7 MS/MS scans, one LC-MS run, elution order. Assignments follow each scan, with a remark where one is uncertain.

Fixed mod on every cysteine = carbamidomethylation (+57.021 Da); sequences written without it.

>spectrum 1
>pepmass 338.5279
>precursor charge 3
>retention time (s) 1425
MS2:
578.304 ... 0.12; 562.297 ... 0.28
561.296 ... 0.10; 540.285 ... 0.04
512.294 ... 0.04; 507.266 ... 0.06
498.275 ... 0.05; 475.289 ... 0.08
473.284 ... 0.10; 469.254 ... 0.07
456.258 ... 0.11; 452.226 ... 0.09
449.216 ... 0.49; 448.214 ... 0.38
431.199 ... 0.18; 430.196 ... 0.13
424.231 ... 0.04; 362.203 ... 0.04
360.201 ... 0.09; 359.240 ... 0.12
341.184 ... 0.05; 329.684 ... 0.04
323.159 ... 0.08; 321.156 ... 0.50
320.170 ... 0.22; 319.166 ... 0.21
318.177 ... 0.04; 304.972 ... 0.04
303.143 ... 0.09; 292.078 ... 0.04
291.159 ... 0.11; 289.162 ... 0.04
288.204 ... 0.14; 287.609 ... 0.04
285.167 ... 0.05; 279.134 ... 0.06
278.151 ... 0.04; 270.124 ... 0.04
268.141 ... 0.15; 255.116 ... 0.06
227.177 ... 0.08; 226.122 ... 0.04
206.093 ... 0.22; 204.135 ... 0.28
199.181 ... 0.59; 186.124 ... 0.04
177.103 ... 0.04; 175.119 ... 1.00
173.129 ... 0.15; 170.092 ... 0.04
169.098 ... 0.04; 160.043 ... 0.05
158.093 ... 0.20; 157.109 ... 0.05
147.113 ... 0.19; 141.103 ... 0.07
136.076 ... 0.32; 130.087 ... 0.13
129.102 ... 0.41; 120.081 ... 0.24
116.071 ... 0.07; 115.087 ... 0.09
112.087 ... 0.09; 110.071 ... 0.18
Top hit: QRPSANALR isolated at M+1 (prob. 99%)
Residues the ladder does not order: Q1-R2, P3-S4
Fragment ions:
175.12: y1
288.20: y2
359.24: y3
473.28: y4
285.17: b2
469.25: b4
540.29: b5
157.11: y1-H2O
158.09: y1-NH3
456.26: y4-NH3
268.14: b2-NH3
452.23: b4-NH3
226.12: b4-H2O 2+
512.29: a5
112.09: imm R-NH3

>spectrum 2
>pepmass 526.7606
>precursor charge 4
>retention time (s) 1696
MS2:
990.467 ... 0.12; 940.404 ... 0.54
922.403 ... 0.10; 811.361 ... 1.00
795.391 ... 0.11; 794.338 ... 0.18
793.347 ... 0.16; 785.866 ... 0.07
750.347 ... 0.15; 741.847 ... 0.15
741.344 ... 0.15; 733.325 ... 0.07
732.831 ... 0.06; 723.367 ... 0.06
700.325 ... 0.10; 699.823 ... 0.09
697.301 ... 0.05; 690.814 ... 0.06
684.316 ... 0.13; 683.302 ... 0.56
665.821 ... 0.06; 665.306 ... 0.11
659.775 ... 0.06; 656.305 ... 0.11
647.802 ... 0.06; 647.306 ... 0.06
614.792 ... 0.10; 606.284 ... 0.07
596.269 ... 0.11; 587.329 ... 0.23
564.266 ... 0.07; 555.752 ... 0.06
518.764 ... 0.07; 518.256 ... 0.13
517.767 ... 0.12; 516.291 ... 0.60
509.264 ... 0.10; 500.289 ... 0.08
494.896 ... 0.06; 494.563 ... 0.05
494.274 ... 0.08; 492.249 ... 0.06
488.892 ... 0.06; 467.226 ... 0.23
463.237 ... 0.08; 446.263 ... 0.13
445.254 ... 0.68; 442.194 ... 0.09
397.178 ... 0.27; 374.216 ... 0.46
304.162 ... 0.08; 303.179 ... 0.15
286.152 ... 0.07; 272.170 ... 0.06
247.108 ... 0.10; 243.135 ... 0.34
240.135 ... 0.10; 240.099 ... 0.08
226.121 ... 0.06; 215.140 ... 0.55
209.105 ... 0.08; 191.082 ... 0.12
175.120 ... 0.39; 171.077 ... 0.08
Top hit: KGVSSATEAHHTTSTAAAAQR + a sodium ion in place of a proton (+21.982 Da) (site open) (prob. 90%)
Fragment ions:
175.12: y1
303.18: y2
374.22: y3
445.25: y4
516.29: y5
587.33: y6
990.47: b10
564.27: b11 2+
614.79: b12 2+
286.15: y2-NH3
555.75: b11-NH3 2+
656.31: b13-H2O 2+
699.82: b14-H2O 2+
750.35: b15-H2O 2+
785.87: b16-H2O 2+
700.33: b14-H2O 2+ isotope

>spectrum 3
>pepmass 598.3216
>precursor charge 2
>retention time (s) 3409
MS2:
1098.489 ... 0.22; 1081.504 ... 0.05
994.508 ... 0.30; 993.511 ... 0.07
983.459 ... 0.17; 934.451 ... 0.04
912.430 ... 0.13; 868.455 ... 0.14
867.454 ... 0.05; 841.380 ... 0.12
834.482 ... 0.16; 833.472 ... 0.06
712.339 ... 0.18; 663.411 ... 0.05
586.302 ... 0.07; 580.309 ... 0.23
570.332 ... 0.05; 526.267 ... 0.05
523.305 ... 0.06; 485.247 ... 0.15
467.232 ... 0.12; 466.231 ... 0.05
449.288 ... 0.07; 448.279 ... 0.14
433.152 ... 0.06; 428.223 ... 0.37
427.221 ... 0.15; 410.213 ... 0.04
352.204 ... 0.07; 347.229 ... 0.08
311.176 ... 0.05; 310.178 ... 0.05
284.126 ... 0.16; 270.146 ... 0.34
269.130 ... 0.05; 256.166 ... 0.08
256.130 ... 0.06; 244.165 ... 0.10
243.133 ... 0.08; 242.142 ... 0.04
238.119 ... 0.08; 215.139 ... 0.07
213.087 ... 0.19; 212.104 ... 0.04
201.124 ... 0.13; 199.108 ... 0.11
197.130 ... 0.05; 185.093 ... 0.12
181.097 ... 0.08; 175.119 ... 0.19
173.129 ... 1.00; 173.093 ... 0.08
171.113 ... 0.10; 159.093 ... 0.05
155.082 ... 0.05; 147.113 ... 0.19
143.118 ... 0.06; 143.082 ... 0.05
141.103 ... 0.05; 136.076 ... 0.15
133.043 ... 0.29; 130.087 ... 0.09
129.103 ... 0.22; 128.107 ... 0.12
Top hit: SICGNTITSLK isolated at M+2 (prob. 75%)
Fragment ions:
147.11: y1
347.23: y3
448.28: y4
833.47: y8
993.51: y9
201.12: b2
129.10: y1-H2O
130.09: y1-NH3
173.13: a2
433.15: int CGNT
133.04: imm C(cam)
834.48: y8 isotope
994.51: y9 isotope

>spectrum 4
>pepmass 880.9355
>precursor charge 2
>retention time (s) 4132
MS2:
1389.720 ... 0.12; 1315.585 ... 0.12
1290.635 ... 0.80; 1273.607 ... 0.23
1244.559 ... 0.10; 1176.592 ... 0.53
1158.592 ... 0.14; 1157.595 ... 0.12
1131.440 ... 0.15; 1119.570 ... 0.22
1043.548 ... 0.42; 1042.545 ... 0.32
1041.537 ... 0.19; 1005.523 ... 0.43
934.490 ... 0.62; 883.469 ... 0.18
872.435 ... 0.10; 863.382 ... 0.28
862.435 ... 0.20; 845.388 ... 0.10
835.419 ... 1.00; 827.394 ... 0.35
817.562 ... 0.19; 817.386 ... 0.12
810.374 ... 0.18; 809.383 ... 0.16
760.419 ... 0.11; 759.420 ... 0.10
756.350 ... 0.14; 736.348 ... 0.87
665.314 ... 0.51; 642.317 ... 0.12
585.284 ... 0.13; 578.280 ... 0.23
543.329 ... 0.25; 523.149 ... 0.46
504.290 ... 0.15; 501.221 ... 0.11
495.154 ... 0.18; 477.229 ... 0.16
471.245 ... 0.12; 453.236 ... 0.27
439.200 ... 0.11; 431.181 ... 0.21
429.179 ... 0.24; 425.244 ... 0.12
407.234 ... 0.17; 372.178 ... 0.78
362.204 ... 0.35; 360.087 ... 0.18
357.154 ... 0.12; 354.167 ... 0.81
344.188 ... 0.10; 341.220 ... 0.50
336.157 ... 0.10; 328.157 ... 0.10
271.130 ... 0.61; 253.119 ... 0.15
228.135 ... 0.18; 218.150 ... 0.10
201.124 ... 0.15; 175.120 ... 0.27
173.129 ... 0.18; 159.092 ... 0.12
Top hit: [Acetyl]-LDTVNGNAVVASTDGSAK (prob. 80%)
Fragment ions:
218.15: y2
362.20: y4
477.23: y5
578.28: y6
665.31: y7
736.35: y8
835.42: y9
934.49: y10
1005.52: y11
1119.57: y12
1176.59: y13
1290.64: y14
271.13: b2
372.18: b3
471.25: b4
585.28: b5
642.32: b6
756.35: b7
827.39: b8
201.12: y2-NH3
1158.59: y13-H2O
1273.61: y14-NH3
253.12: b2-H2O
354.17: b3-H2O
453.24: b4-H2O
809.38: b8-H2O
810.37: b8-NH3
872.44: prec-NH3 2+
341.22: int AVVA
357.15: int NGNA

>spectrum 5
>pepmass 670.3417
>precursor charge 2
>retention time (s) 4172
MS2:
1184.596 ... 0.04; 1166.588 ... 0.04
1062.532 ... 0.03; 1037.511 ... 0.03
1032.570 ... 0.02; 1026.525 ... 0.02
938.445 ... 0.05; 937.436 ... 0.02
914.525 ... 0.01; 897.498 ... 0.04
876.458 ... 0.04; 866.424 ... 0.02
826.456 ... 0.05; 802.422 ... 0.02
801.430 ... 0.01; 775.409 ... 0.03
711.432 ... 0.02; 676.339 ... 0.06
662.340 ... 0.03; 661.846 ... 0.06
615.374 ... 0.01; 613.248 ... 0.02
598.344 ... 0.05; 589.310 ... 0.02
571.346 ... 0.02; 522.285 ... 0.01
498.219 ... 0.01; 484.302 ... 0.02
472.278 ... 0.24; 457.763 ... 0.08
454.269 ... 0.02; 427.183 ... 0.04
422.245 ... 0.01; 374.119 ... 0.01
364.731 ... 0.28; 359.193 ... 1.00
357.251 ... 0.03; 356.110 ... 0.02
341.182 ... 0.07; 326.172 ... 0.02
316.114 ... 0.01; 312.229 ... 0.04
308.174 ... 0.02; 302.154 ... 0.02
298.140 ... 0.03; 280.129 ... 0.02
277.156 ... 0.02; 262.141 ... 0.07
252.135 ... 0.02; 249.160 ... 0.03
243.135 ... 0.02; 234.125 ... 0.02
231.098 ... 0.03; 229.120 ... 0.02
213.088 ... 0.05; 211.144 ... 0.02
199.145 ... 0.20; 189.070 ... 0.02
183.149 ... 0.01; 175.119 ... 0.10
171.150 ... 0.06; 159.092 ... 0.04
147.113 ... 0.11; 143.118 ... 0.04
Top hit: IYWTVSGTGAGAR isolated at M+1 (prob. 75%)
Fragment ions:
175.12: y1
589.31: y7
676.34: y8
775.41: y9
876.46: y10
1062.53: y11
277.16: b2
249.16: a2
159.09: imm W

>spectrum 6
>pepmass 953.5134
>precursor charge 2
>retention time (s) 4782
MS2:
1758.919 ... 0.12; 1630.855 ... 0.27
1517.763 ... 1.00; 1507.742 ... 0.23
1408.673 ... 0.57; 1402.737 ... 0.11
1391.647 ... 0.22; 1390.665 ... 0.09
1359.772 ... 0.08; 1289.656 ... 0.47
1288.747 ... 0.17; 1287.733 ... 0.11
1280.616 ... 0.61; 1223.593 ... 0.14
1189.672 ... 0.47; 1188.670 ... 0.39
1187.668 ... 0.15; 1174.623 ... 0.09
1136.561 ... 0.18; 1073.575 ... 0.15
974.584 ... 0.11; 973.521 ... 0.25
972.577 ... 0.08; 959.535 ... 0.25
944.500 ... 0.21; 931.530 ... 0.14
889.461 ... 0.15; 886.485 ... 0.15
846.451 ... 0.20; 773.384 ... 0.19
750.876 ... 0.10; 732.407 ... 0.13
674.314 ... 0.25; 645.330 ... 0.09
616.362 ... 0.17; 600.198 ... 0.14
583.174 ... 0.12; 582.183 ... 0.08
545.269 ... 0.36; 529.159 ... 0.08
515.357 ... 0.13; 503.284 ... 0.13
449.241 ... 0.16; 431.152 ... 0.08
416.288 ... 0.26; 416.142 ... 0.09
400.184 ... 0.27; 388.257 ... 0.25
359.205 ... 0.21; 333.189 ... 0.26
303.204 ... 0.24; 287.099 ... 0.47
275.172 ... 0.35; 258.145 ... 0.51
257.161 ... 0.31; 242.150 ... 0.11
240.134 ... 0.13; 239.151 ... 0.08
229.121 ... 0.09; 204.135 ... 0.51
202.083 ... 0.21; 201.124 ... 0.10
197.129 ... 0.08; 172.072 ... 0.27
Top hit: TTRPYLNINTDLDIQK isolated at M+1 (prob. 99%)
Residues the ladder does not order: T1-R3, P4-L6
Fragment ions:
275.17: y2
388.26: y3
503.28: y4
616.36: y5
359.21: b3
732.41: b6
846.45: b7
959.54: b8
1073.58: b9
1174.62: b10
1289.66: b11
645.33: b11 2+
1402.74: b12
1517.76: b13
1630.86: b14
1758.92: b15
257.16: y2-H2O
258.15: y2-NH3
750.88: b13-NH3 2+
944.50: prec-NH3 2+

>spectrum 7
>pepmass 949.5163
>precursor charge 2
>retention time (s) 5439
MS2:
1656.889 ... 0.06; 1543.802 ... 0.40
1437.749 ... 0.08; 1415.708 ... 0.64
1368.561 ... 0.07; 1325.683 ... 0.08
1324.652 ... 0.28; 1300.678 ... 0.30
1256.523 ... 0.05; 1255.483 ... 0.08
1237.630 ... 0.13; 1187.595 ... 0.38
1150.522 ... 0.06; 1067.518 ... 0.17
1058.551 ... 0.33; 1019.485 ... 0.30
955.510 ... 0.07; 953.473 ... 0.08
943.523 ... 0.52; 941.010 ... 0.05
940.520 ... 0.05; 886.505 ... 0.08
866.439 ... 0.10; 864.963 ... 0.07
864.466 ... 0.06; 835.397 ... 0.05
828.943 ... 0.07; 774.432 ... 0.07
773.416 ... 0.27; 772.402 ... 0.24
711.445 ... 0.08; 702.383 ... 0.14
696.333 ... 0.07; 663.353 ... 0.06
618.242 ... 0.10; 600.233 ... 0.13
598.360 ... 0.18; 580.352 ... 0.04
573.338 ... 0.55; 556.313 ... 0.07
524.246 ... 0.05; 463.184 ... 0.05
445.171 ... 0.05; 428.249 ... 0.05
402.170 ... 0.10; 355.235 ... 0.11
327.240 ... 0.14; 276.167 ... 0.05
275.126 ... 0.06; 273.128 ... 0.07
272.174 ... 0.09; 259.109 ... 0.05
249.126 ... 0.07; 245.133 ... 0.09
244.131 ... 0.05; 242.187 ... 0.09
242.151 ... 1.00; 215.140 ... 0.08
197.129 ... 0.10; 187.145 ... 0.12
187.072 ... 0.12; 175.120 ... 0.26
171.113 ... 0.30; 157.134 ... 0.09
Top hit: GIAIKDLEN[Deamidated]GLAEPSITR (prob. 99%)
Residues the ladder does not order: G1-I2, P14-I16
Fragment ions:
175.12: y1
276.17: y2
573.34: y5
702.38: y6
773.42: y7
886.51: y8
943.52: y9
1058.55: y10
1187.60: y11
1300.68: y12
1415.71: y13
1543.80: y14
772.40: y14 2+
1656.89: y15
828.94: y15 2+
864.47: y16 2+
171.11: b2
242.15: b3
355.24: b4
598.36: b6
711.45: b7
955.51: b9
663.35: b13 2+
556.31: y5-NH3
580.35: b6-H2O
327.24: a4
940.52: prec-H2O 2+
941.01: prec-NH3 2+
187.15: int IT-CO
197.13: int IT-H2O
215.14: int IT
242.19: int IK
244.13: int KD
428.25: int AIKD
864.96: y16 2+ isotope

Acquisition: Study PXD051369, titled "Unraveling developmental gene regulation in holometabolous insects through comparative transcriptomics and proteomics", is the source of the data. Sample organism: Bombyx mori. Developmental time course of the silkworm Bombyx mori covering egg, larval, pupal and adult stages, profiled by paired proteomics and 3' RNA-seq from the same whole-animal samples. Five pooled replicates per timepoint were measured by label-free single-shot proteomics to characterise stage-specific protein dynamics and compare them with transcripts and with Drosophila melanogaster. The sample: material: whole animal; time: pupa, day 3 post-pupation; stage: pupa. The peptides come from proteins digested with trypsin. The instrument was Orbitrap Exploris 480, and the fragmentation method was HCD.